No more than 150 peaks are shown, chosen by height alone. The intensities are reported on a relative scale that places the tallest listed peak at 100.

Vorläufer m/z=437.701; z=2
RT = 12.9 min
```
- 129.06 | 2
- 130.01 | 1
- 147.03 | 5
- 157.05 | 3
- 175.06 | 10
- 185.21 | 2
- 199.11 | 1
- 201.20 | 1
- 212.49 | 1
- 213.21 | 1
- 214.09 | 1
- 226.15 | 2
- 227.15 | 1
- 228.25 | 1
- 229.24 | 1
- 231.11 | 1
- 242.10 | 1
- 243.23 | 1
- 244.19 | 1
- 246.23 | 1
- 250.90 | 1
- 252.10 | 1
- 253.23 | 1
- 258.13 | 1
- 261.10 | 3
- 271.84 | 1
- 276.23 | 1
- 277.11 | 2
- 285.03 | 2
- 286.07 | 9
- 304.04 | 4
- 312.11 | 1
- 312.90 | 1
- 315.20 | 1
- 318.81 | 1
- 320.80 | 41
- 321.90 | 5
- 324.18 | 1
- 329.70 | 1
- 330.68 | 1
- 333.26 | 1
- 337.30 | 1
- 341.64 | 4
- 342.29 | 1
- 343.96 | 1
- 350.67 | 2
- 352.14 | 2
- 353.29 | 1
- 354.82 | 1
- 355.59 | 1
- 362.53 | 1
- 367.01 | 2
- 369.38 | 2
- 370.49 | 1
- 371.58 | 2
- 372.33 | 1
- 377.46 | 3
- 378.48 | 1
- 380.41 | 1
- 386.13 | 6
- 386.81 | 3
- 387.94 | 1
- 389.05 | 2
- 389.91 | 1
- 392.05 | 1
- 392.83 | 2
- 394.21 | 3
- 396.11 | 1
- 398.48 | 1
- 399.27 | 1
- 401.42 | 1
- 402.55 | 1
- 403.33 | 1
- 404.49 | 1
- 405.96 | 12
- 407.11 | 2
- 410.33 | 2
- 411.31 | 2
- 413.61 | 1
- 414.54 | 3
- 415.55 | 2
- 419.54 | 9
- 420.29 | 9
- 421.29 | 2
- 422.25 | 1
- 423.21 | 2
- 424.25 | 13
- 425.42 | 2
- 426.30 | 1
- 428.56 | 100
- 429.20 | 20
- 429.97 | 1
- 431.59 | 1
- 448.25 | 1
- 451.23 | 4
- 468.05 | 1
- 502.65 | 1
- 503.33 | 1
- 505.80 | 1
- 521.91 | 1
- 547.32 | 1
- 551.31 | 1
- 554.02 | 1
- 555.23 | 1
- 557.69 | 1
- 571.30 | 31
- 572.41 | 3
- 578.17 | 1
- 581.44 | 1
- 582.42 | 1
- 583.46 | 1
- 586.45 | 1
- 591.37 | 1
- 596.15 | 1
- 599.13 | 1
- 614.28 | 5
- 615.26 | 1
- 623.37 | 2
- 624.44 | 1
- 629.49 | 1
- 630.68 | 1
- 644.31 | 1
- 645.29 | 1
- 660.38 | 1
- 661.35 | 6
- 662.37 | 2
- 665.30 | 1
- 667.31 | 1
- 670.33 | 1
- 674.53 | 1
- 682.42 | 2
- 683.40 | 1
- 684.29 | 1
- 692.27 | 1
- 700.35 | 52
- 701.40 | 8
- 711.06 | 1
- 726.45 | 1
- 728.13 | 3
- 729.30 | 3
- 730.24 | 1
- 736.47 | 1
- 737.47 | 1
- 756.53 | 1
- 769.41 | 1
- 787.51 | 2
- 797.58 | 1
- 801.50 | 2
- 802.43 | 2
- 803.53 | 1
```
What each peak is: {"261.10": "y2 +NK", "424.25": "y3 +Y", "571.30": "y4 +F", "700.35": "y5 +E", "350.67": "y5^2", "787.51": "y6 +S", "394.21": "y6^2", "175.06": "b2 +SS", "304.04": "b3 +E", "451.23": "b4 +F", "614.28": "b5 +Y", "129.06": "y1-H2O", "157.05": "b2-H2O", "286.07": "b3-H2O", "423.21": "a4", "428.56": "parent-H2O^2", "425.42": "y3 isotope", "572.41": "y4 isotope", "615.26": "b5 isotope", "701.40": "y5 isotope"}
Best candidate: SSEFYNK
Confidence in the match: 99%
Other possibilities: none found
Modified residues: none | Elemental formula: C39H55N9O14 | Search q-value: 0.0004 | Source protein: Enolase (eno, P37869) | Location: 245-251 | Observed mass: 873.387 Da

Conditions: Sample organism: Bacillus subtilis subsp. subtilis str. 168. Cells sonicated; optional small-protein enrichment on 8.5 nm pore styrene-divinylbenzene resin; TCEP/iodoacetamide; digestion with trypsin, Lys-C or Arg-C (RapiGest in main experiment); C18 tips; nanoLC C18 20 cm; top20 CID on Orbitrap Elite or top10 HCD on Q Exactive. Digestion: trypsin. Fragmentation was carried out by CID. MS2 resolution: low (0.5 m/z tolerance).